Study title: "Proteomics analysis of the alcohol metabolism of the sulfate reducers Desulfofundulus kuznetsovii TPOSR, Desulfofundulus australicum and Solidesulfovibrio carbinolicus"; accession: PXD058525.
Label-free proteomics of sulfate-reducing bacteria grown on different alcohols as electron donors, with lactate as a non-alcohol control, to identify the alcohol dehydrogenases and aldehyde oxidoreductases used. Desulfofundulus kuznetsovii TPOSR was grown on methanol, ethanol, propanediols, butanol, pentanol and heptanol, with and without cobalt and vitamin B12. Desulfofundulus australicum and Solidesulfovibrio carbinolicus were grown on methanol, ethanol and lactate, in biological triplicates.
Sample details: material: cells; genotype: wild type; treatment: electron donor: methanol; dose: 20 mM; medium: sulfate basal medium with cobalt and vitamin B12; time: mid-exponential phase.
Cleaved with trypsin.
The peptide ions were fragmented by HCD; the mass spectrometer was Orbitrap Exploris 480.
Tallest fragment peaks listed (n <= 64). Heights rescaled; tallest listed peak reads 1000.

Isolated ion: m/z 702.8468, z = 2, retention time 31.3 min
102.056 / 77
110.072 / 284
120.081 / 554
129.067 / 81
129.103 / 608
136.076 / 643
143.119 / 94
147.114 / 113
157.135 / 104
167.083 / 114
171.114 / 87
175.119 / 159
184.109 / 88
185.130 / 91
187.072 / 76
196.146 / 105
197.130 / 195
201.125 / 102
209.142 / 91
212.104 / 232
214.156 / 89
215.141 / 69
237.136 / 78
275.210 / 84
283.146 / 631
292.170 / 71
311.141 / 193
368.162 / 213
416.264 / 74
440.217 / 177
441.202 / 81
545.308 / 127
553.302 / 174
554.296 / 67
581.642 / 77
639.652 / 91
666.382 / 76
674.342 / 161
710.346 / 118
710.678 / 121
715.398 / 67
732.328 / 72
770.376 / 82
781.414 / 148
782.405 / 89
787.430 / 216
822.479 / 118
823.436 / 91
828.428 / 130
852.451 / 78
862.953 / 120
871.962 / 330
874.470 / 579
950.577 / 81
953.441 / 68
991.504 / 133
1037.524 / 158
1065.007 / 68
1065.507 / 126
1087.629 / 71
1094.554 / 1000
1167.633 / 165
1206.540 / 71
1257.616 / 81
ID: FYGYSLEEIQR (0.99)
Chemical formula: C65H93N15O20
Precursor error: +4.9 ppm
Explained intensity: 46%
Bonds covered: 9 of 10
Measured neutral mass: 1403.679 Da
Stretches of unproven order: I9-Q10
Fragment annotation:
| m/z | ion |
|---|---|
| 175.119 | y1 |
| 416.264 | y3 |
| 545.308 | y4 |
| 674.342 | y5 |
| 787.430 | y6 |
| 874.470 | y7 |
| 1037.524 | y8 |
| 1094.554 | y9 |
| 1257.616 | y10 |
| 311.141 | b2 |
| 368.162 | b3 |
| 283.146 | a2 |
| 201.125 | int SL |
| 102.056 | Imm-E |
| 120.081 | Imm-F |
| 136.076 | Imm-Y |